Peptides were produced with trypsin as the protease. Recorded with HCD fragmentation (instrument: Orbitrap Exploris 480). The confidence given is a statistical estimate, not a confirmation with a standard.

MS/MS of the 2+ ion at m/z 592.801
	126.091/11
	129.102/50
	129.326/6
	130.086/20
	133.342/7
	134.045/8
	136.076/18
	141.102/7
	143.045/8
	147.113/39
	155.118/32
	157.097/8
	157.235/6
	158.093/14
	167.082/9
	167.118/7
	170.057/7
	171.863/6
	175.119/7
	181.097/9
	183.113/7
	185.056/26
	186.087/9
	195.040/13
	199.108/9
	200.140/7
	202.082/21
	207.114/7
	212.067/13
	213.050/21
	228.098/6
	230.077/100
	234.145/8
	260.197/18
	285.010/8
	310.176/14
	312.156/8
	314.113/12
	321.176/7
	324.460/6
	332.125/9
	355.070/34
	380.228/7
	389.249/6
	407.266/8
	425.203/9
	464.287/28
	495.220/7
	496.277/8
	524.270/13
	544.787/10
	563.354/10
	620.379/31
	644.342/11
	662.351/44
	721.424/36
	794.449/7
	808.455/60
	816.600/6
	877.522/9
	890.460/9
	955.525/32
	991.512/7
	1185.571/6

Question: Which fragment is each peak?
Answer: 129.102 y1-H2O | 130.086 y1-NH3 | 147.113 y1 | 157.097 int GV | 202.082 a2 | 212.067 b2-H2O | 213.050 b2-NH3 | 230.077 b2 | 260.197 y2 | 407.266 y3 | 464.287 y4 | 563.354 y5 | 620.379 y6 | 721.424 y7 | 808.455 y8 | 955.525 y9

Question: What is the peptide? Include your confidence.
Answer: DNFSTGVGFLK [confident, 99%]

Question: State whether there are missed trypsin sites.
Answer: None.

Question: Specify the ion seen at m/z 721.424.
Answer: mz=721.424; ion=y7; description=the last 7 residues (TGVGFLK), charge 1+

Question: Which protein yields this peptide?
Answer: Synapsin-1 (O76323, Doryteuthis pealeii), residues 19 to 29; the same sequence is also encoded elsewhere (other genes: 1).